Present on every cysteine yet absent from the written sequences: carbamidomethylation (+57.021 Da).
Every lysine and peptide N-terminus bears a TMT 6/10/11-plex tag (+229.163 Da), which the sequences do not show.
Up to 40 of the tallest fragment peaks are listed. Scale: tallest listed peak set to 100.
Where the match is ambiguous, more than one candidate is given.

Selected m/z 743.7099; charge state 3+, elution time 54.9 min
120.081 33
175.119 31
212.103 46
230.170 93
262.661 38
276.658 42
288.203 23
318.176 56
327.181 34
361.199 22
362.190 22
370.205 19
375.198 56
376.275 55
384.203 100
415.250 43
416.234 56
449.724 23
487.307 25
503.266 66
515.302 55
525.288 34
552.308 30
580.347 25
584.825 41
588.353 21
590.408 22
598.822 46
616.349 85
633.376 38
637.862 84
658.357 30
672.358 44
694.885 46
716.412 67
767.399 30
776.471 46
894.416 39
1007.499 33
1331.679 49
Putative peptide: GAGHTNMPNLLNTMMELR (very high)
Mods: only the fixed ones; Theoretical neutral mass: 2228.1067 Da; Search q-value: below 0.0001; Taxon: Homo sapiens
Fragment matches: 175.12 is y1 | 230.17 is tag ion | 276.66 is b4++ | 288.20 is y2 | 318.18 is b5-H2O++ | 327.18 is b5++ | 375.20 is b6-H2O++ | 384.20 is b6++ | 415.25 is b3 | 449.72 is b7++ | 552.31 is b4 | 767.40 is b6 | 894.42 is y7 | 1007.50 is y8 | 1331.68 is y11

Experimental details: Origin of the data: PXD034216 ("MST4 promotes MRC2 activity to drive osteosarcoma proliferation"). Sampled organism(s): Homo sapiens. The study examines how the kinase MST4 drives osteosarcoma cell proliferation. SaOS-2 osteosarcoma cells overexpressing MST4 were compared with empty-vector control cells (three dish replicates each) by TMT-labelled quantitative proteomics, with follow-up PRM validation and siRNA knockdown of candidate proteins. Experimental condition: strain: SaOS-2; material: osteosarcoma cells; tmt mix: MST4 overexpression and empty vector control, three replicates each. Proteolytic enzyme: trypsin. Data were collected with HCD fragmentation on Orbitrap Fusion.